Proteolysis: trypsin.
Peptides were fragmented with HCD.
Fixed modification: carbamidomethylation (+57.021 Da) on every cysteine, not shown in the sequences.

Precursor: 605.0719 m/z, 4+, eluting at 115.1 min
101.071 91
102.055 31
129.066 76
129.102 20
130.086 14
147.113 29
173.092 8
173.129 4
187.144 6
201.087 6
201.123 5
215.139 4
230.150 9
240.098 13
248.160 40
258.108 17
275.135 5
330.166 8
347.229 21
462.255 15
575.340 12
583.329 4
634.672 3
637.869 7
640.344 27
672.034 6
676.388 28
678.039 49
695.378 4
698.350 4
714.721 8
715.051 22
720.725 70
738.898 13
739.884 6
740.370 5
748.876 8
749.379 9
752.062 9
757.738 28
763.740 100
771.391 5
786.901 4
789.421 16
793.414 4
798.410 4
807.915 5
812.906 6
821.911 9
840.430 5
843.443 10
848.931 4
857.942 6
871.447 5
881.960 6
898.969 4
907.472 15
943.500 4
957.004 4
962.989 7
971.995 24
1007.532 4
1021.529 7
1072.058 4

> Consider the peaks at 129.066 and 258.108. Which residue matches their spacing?
The observed gap, 129.042, agrees with the residue mass of glutamate (E), 129.043.

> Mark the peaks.
147.113 y1; 248.160 y2; 347.229 y3; 462.255 y4; 575.340 y5; 676.388 y6; 637.869 y11(2+); 695.378 y12(2+); 738.898 y13(2+); 789.421 y14(2+); 881.960 y16(2+); 640.344 y17(3+); 678.039 y18(3+); 720.725 y19(3+); 763.740 y20(3+); 129.066 b2; 258.108 b3; 840.430 b8; 771.391 b14(2+); 821.911 b15(2+); 871.447 b16(2+); 129.102 y1-H2O; 130.086 y1-NH3; 230.150 y2-H2O; 240.098 b3-H2O; 698.350 b13-NH3(2+); 812.906 b15-H2O(2+); 101.071 a2; 173.092 internal AE-CO; 173.129 internal TV-CO; 187.144 internal TL-CO; 201.087 internal AE; 201.123 internal TV; 215.139 internal TL; 330.166 internal ETV; 102.055 imm. E

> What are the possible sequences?
GAEQLRGQTSDRLETVTLDVTK (99%)

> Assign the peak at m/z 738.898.
The peak at m/z 738.898 is y13(2+): the last 13 residues (SDRLETVTLDVTK), charge 2+.

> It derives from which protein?
17-beta-hydroxysteroid dehydrogenase type 6 (HSD17B6, O14756), residues 65 to 86 (shared; other genes: 1).

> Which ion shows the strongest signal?
m/z 763.740 is assigned as y20(3+), that is, the last 20 residues (EQLRGQTSDRLETVTLDVTK), charge 3+.

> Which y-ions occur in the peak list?
y1, y2, y3, y4, y5, y6, y11, y12, y13, y14, y16, y17, y18, y19 and y20.